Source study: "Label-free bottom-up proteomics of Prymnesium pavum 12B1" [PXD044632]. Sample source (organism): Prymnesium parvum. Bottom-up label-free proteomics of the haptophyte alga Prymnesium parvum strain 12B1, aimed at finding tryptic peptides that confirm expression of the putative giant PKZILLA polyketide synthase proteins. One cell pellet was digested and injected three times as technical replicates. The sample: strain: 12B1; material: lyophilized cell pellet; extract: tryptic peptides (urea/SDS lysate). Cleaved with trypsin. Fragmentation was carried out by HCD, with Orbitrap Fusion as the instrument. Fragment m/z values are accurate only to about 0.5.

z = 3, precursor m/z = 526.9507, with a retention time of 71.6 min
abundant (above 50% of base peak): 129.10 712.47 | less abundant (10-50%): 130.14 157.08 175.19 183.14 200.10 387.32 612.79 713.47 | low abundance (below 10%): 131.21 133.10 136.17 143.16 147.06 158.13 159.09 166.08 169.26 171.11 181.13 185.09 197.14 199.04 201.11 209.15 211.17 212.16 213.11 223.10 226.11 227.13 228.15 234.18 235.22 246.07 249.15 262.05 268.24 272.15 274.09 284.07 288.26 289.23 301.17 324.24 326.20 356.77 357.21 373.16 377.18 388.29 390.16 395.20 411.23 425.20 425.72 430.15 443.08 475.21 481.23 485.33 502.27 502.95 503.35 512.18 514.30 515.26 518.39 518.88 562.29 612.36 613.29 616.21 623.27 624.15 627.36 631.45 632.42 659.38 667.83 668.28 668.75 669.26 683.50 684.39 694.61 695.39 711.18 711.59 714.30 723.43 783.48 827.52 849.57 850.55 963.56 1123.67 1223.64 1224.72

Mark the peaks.
129.10: a2, 157.08: b2, 175.19: y1, 200.10: a3, 228.15: b3, 288.26: y2, 387.32: y3, 485.33: y4-NH3, 612.79: y10^2, 712.47: y6, 849.57: y7, 1223.64: y10

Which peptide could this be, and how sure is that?
GVAQTC[Carbamidomethyl]LHPIDVLR
Confidence: very strong

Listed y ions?
y1, y2, y3, y6, y7 and y10.

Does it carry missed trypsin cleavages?
No, none.

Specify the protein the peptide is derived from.
Uncharacterized protein (AB1Y20_009172, A0AB34K3F7), residues 59 to 72.

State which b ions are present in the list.
b2 and b3.